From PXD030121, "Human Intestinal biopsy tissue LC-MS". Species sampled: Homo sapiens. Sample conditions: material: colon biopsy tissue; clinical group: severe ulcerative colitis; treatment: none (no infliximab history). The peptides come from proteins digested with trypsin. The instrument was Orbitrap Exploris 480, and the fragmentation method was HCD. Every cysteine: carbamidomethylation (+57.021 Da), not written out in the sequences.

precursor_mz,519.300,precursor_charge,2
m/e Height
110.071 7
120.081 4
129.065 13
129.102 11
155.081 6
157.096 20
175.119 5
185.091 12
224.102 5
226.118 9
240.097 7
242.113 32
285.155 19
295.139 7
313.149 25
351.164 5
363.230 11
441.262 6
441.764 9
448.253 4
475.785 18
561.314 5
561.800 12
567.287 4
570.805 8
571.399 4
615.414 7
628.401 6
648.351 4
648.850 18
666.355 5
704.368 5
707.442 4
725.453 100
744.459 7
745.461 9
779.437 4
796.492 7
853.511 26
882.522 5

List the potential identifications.
SPGAPGPLTLK
Certainty: 99%

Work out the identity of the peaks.
628.401 y6; 725.453 y7; 363.230 y7++; 796.492 y8; 853.511 y9; 475.785 y10++; 185.091 b2; 242.113 b3; 313.149 b4; 129.102 y1-H2O; 707.442 y7-H2O; 224.102 b3-H2O; 295.139 b4-H2O; 157.096 a2; 285.155 a4; 129.065 internal GA; 155.081 internal PG; 226.118 internal PGA

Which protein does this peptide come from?
Zyxin (ZYX, Q15942), residues 344 to 354.

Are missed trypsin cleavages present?
The peptide contains none.

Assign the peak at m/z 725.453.
m/z 725.453 = y7; the last 7 residues (PGPLTLK), charge 1+.

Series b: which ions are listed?
b2, b3 and b4.